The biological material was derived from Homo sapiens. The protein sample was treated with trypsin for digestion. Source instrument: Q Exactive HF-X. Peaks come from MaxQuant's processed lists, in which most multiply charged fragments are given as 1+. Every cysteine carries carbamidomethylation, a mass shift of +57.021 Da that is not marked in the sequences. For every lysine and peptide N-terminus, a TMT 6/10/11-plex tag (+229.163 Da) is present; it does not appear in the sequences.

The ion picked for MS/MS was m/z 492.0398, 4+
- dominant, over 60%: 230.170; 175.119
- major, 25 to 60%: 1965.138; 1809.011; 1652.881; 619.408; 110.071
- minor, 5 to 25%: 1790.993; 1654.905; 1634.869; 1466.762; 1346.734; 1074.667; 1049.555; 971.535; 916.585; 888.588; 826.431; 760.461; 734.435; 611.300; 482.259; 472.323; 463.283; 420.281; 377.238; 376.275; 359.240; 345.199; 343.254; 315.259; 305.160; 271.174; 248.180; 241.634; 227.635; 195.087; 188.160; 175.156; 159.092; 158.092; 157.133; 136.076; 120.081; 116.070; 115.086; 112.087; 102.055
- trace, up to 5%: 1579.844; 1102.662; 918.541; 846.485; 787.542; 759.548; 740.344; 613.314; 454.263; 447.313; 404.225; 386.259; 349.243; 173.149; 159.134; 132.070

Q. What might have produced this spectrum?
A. LSKEWEDSKR
Assignment confidence: 99%

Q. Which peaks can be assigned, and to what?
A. {"230.17": "intact tag", "175.12": "y1", "619.41": "y3", "1965.14": "precursor", "102.06": "imm(E)", "888.59": "a4", "916.59": "b4", "159.09": "imm(W)", "158.09": "y1-NH3", "343.25": "b1", "1346.73": "b7", "734.44": "y4", "112.09": "imm(R-NH3)", "315.26": "a1", "1074.67": "a5", "1049.56": "y6", "1102.66": "b5", "759.55": "a3", "787.54": "b3"}

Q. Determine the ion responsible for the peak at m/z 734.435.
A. m/z 734.435 is identified as y4, representing the last 4 residues (DSKR), charge 1+.

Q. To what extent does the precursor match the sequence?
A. Calc. m/z 492.0398, error +0.1 ppm.